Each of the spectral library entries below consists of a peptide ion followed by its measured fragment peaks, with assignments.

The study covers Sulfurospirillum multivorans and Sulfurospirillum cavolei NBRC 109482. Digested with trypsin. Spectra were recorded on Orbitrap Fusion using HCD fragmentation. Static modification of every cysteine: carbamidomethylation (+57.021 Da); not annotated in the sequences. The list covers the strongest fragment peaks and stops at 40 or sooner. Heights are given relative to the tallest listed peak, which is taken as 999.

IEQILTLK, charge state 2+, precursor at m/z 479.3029
-----
(129.102 179) = y1-H2O
(130.086 105) = y1-NH3
(136.076 54)
(147.113 275) = y1
(196.145 58)
(197.129 131)
(214.155 130) = internal-QI-CO
(215.139 999) = a2
(240.098 87) = internal-EQ-H2O
(242.150 123) = internal-QI
(243.134 439) = b2
(258.109 115) = internal-EQ
(260.197 209) = y2
(310.213 104) = internal-ILT-H2O
(325.187 71)
(328.223 70) = internal-ILT
(337.224 61)
(349.234 113) = y6-H2O^2
(353.182 118) = b3-H2O
(355.234 66) = internal-QIL
(361.245 503) = y3
(371.193 245) = b3
(421.245 111)
(438.272 136)
(439.256 104)
(456.282 106) = a4
(456.318 68) = y4-H2O
(469.779 54)
(474.329 423) = y4
(484.277 62) = b4
(551.356 61)
(567.315 110)
(587.414 344) = y5
(602.334 150)
(697.462 163) = y6-H2O
(698.444 351) = y6-NH3
(715.422 60)
(715.472 731) = y6
(826.505 161) = y7-H2O
(844.515 808) = y7
-----
Match confidence: confident

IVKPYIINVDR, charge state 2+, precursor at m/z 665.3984
-----
(109.949 22)
(129.102 680)
(157.134 52)
(175.119 77) = y1
(185.129 124)
(185.165 135) = a2
(213.087 44)
(213.160 56) = b2
(217.137 46)
(228.171 69) = internal-VK
(233.129 23) = internal-PY-CO
(261.123 36) = internal-PY
(271.148 49)
(291.166 37)
(312.155 32)
(316.169 69)
(374.208 27) = internal-PYI
(463.215 26)
(495.275 78) = y8^2
(503.258 24) = y4
(550.318 37) = y9-H2O^2
(550.809 30) = y9-NH3^2
(557.349 20)
(559.323 249) = y9^2
(564.263 36)
(570.831 21)
(616.342 64) = y5
(651.296 78)
(715.419 33)
(729.427 67) = y6
(814.359 78)
(828.503 24)
(829.506 28)
(892.490 83) = y7
(901.391 197)
(989.543 999) = y8
(1014.475 85)
(1117.638 87) = y9
(1145.516 60)
(1216.554 30)
-----
Match confidence: confident

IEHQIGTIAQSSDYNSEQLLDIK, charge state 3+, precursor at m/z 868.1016
-----
(129.102 336) = y1-H2O
(130.086 165) = y1-NH3
(136.076 418) = Imm-Y
(147.113 351) = y1
(157.097 181)
(173.454 240)
(175.119 178)
(185.165 189)
(200.103 214) = internal-AQ
(201.123 169)
(205.101 247)
(233.096 182)
(258.108 214) = internal-EQ
(260.197 402) = y2
(316.129 251)
(375.224 446) = y3
(488.308 277) = y4
(508.252 278) = b4
(557.341 194)
(601.392 203) = y5
(621.336 347) = b5
(729.452 177) = y6
(761.394 290) = b7-H2O
(779.406 474) = b7
(806.402 162)
(858.495 175) = y7
(874.479 237) = b8-H2O
(892.490 366) = b8
(899.926 353)
(900.427 644)
(931.925 413)
(932.427 999)
(945.525 449) = y8
(963.526 387) = b9
(996.540 186)
(1059.569 408) = y9
(1126.578 286)
(1222.632 280) = y10
(1337.661 160) = y11
(1511.725 196) = y13
-----
Match confidence: confident